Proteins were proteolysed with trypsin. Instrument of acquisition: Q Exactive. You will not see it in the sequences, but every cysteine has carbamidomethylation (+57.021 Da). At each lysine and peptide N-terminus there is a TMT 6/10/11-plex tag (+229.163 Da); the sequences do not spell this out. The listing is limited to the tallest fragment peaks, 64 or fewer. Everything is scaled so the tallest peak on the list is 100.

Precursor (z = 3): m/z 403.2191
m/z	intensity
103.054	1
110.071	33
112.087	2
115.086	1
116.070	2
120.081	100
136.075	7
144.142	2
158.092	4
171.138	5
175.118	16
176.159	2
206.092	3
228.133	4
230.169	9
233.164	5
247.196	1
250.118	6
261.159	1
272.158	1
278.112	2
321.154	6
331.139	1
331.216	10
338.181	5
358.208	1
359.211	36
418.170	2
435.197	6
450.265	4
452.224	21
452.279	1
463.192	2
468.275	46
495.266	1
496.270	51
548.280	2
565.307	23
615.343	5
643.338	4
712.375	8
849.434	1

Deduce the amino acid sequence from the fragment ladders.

The 3+ precursor at m/z 403.2191 corresponds to a neutral mass of 1206.635 Da.

The y ions, taken from the C-terminus, build up from water plus a proton (19.018):
y1 175.118: +156.100 = R
y2 338.181: +163.063 = Y
y3 452.224: +114.043 = N
y4 565.307: +113.083 = L/I
y5 712.375: +147.068 = F
y6 849.434: +137.059 = H
Intact peptide (MH+) less the final y ion: 358.21 = E with the terminal +229.16

b series, read from the N-terminus, starting from a proton (1.007):
b1 359.211: +358.204 = E with the terminal +229.16
b2 496.270: +137.059 = H
b3 643.338: +147.068 = F

Peptide matched to the spectrum: EHFLNYR, computed mass 1206.635 Da. Note that the steps do not separate L from I.

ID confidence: very high
Peaks accounted for:
H immonium: 110.071
R-NH3 immonium: 112.087
F immonium: 120.081
Y immonium: 136.075
y1-NH3: 158.092
y1: 175.118
internal-LN: 228.133
intact tag: 230.169
internal-FL-CO: 233.164
internal-NY-CO: 250.118
internal-FL: 261.159
internal-NY: 278.112
y2-NH3: 321.154
a1: 331.216
y2: 338.181
b1: 359.211
y3-NH3: 435.197
y3: 452.224
a2: 468.275
b2: 496.270
y4-NH3: 548.280
y4: 565.307
a3: 615.343
b3: 643.338
y5: 712.375
y6: 849.434